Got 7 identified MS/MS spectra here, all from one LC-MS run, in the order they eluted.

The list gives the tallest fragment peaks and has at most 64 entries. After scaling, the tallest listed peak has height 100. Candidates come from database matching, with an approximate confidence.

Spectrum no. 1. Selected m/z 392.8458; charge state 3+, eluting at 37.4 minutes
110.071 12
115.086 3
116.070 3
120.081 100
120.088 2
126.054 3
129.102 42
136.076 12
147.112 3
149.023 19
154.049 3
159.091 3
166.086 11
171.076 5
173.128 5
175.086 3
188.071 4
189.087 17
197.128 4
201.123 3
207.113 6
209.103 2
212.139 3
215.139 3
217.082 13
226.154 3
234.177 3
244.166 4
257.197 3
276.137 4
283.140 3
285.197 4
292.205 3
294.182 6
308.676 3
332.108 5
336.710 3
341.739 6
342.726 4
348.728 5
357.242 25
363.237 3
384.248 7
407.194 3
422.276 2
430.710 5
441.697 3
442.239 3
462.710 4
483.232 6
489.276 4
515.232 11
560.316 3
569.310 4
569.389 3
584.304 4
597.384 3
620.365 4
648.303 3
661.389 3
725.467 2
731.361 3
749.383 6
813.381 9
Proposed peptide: FSEDEM[Oxidation]KKF
Match confidence: near certain, 99%
Not ruled out: n/a
Backbone bonds with an ion: 6 of 8
Fragment annotation: 166.086 is y1 +F | 294.182 is y2 +K | 422.276 is y3 +K | 569.310 is y4 +M[Oxidation] | 813.381 is y6 +DE | 407.194 is y6++ | 515.232 is y8++ +SE | 749.383 is y6-CH4SO | 462.710 is y7-H2O++ | 483.232 is y8-CH4SO++ | 207.113 is a2 | 332.108 is internal-SED | 120.081 is immonium F

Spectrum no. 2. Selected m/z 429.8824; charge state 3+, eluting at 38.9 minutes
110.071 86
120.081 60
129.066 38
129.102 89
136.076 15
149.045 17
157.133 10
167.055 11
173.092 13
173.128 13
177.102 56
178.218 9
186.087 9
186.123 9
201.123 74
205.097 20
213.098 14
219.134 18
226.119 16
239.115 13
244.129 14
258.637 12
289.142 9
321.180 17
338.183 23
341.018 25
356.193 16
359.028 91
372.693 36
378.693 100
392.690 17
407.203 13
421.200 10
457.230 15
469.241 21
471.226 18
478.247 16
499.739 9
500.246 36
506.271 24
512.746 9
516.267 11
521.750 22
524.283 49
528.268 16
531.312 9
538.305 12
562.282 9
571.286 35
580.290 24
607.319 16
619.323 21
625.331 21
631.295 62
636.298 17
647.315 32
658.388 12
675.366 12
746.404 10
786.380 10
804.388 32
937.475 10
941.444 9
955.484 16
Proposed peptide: GAGFSDKTPAHTV
Match confidence: near certain, 99%
Not ruled out: n/a
Backbone bonds with an ion: 7 of 12
Fragment annotation: 219.134 is y2 +TV | 356.193 is y3 +H | 524.283 is y5 +PA | 625.331 is y6 +T | 955.484 is y9 +SDK | 478.247 is y9++ | 580.290 is y11++ +GF | 129.066 is b2 +GA | 186.087 is b3 +G | 201.123 is y2-H2O | 338.183 is y3-H2O | 506.271 is y5-H2O | 607.319 is y6-H2O | 937.475 is y9-H2O | 469.241 is y9-H2O++ | 571.286 is y11-H2O++ | 407.203 is internal-TPAH | 110.071 is immonium H | 120.081 is immonium F

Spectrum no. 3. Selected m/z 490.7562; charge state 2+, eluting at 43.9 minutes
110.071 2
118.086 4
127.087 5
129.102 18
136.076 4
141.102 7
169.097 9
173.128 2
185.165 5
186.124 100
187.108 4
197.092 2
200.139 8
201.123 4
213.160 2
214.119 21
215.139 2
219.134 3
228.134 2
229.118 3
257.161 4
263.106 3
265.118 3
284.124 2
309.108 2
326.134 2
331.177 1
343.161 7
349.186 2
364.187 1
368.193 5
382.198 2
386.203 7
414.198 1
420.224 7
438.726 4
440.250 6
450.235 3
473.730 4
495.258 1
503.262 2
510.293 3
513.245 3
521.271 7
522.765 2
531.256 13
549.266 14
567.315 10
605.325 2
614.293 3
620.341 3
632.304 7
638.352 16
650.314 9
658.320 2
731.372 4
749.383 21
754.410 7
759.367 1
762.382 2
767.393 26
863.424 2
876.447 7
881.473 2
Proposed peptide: NVEAGKYTV
Match confidence: near certain, 99%
Not ruled out: n/a
Backbone bonds with an ion: 7 of 8
Fragment annotation: 118.086 is y1 +V | 219.134 is y2 +T | 382.198 is y3 +Y | 510.293 is y4 +K | 567.315 is y5 +G | 638.352 is y6 +A | 767.393 is y7 +E | 214.119 is b2 +NV | 343.161 is b3 +E | 414.198 is b4 +A | 762.382 is b7 +GKY | 863.424 is b8 +T | 201.123 is y2-H2O | 364.187 is y3-H2O | 620.341 is y6-H2O | 749.383 is y7-H2O | 197.092 is b2-NH3 | 326.134 is b3-NH3 | 186.124 is a2 | 386.203 is a4 | 229.118 is internal-VE | 257.161 is internal-AGK | 265.118 is internal-YT | 349.186 is internal-GKY | 420.224 is internal-AGKY | 450.235 is internal-GKYT | 136.076 is immonium Y

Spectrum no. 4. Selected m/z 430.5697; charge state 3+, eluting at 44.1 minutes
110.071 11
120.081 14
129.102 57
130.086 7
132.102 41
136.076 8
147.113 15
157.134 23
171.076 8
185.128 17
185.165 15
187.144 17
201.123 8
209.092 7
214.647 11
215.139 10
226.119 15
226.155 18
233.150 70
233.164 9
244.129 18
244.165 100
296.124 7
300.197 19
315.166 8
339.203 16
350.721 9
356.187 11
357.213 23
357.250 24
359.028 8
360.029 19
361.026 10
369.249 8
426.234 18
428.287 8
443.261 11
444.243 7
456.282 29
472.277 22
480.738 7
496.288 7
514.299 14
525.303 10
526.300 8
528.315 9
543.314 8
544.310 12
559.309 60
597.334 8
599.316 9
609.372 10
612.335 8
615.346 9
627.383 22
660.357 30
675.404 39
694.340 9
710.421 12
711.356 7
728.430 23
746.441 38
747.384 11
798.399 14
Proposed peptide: DKLVSSTSDLPK
Match confidence: near certain, 99%
Not ruled out: n/a
Backbone bonds with an ion: 10 of 11
Fragment annotation: 147.113 is y1 +K | 244.165 is y2 +P | 357.250 is y3 +L | 472.277 is y4 +D | 559.309 is y5 +S | 660.357 is y6 +T | 747.384 is y7 +S | 244.129 is b2 +DK | 357.213 is b3 +L | 456.282 is b4 +V | 543.314 is b5 +S | 129.102 is y1-H2O | 130.086 is y1-NH3 | 226.155 is y2-H2O | 226.119 is b2-H2O | 339.203 is b3-H2O | 525.303 is b5-H2O | 612.335 is b6-H2O | 428.287 is a4

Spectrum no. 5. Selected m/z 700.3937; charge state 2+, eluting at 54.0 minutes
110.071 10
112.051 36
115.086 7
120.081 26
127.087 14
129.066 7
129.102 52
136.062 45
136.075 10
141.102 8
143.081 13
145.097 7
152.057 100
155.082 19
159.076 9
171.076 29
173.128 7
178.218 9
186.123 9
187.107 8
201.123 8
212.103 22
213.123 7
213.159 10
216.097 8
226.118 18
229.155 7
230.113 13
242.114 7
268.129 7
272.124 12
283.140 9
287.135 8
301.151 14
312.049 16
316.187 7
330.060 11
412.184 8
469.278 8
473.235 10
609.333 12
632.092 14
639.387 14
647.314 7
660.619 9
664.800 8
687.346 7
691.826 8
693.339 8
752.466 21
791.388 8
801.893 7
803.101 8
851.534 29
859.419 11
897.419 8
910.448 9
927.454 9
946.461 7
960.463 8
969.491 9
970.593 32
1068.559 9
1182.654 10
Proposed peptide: ASAAEPVGSKAVLVT
Match confidence: very likely, 90%
Not ruled out: n/a
Backbone bonds with an ion: 6 of 14
Fragment annotation: 970.593 is y10 | 159.076 is b2 +AS | 230.113 is b3 +A | 301.151 is b4 +A | 969.491 is b11 | 1068.559 is b12 +V | 201.123 is y2-H2O | 212.103 is b3-H2O | 283.140 is b4-H2O | 412.184 is b5-H2O

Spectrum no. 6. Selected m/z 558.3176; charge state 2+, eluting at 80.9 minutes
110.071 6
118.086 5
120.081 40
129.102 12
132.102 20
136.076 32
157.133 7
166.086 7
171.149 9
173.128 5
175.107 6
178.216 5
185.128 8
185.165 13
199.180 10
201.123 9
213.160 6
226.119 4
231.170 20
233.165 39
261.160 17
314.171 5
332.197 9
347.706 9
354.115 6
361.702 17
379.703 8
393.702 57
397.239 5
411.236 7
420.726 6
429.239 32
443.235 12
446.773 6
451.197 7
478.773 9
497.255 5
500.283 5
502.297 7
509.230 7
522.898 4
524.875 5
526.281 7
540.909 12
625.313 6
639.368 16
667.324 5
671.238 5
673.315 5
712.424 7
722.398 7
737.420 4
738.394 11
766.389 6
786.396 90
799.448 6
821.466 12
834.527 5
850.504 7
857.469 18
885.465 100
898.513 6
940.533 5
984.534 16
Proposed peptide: FLQHLM[Oxidation]VVL
Match confidence: near certain, 99%
Not ruled out: n/a
Backbone bonds with an ion: 5 of 8
Fragment annotation: 132.102 is y1 +L | 231.170 is y2 +V | 261.160 is b2 +FL | 526.281 is b4 +QH | 786.396 is b6 +LM[Oxidation] | 393.702 is b6++ | 885.465 is b7 +V | 443.235 is b7++ | 984.534 is b8 +V | 213.160 is y2-H2O | 722.398 is b6-CH4SO | 821.466 is b7-CH4SO | 233.165 is a2 | 857.469 is a7 | 497.255 is internal-HLM[Oxidation]V | 110.071 is immonium H | 120.081 is immonium F

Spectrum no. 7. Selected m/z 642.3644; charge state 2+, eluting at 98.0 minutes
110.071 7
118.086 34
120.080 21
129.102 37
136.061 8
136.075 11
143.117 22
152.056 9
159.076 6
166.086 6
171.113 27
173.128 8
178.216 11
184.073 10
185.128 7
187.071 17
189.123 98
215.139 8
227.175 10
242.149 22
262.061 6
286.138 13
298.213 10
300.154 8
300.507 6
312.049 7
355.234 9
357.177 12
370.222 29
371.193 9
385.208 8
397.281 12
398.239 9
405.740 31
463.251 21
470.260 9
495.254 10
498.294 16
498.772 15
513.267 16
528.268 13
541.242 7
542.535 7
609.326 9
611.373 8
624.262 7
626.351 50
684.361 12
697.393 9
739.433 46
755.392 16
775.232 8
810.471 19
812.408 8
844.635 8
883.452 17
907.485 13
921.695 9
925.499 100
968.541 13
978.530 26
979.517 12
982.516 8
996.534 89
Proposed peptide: LQGVDLLADAVAV
Match confidence: near certain, 99%
Not ruled out: n/a
Backbone bonds with an ion: 10 of 12
Fragment annotation: 118.086 is y1 +V | 189.123 is y2 +A | 242.149 is b2 +LQ | 398.239 is b4 +GV | 513.267 is b5 +D | 626.351 is b6 +L | 739.433 is b7 +L | 810.471 is b8 +A | 925.499 is b9 +D | 996.534 is b10 +A | 171.113 is y2-H2O | 495.254 is b5-H2O | 609.326 is b6-NH3 | 907.485 is b9-H2O | 978.530 is b10-H2O | 979.517 is b10-NH3 | 968.541 is a10 | 159.076 is internal-AD-CO | 185.128 is internal-LA | 187.071 is internal-AD | 227.175 is internal-LL | 286.138 is internal-DAV | 298.213 is internal-LLA | 300.154 is internal-LAD | 357.177 is internal-ADAV | 371.193 is internal-LADA | 385.208 is internal-GVDL

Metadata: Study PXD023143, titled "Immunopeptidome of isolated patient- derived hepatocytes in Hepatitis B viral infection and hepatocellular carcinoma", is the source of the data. The sample analysed here came from Homo sapiens. The sample: extract: HLA-I bound peptides (immunoprecipitation). No enzymatic digestion preceded the measurement of these peptides. The measurements used Orbitrap Fusion Lumos as the mass spectrometer and HCD for fragmentation.